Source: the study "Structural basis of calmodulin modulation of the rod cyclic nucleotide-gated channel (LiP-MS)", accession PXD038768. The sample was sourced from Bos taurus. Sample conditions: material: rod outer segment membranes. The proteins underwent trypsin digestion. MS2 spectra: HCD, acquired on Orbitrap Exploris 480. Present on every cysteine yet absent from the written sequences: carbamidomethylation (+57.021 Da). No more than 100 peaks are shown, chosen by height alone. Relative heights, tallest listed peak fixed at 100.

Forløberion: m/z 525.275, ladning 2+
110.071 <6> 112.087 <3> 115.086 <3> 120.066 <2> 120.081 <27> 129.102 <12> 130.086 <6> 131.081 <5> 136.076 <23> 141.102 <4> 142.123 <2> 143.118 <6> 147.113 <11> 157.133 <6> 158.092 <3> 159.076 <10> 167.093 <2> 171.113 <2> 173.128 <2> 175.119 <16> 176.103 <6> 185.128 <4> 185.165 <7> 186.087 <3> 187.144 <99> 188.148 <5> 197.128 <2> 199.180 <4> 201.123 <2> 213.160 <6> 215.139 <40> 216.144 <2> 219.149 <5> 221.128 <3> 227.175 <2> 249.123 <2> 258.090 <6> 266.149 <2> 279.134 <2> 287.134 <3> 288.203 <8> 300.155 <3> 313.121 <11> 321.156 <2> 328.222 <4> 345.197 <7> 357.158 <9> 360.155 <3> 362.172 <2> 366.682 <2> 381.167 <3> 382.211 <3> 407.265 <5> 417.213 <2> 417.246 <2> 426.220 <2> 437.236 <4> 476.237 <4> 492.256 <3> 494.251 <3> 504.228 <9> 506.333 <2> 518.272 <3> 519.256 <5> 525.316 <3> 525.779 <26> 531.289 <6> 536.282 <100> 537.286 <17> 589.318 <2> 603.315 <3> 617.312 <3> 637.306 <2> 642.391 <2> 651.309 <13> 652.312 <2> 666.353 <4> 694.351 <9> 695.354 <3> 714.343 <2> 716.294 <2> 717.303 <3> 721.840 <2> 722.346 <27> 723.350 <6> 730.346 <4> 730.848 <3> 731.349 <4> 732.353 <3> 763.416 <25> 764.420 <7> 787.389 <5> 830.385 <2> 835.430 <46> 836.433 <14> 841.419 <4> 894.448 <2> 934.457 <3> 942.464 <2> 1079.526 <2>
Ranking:
1) TGQPCVFIK (90%)
Mods: only the fixed ones
Formula: C47H76N12O13S
Calculated mass: 1048.5376 Da
Cleavages seen: 5 of 8
From protein: Sodium/potassium-transporting ATPase subunit beta-2 (ATP1B2, Q28030)
Species: Bos taurus
Measured neutral mass: 1048.535 Da
Specificity: one end was not made by the enzyme
Peaks accounted for: 120.08 = Imm-F, 129.10 = y1-18, 130.09 = y1-17, 131.08 = a2, 147.11 = y1, 159.08 = b2, 287.13 = b3, 382.21 = y6^2, 407.27 = y3, 506.33 = y4, 763.42 = y6, 764.42 = y6 iso1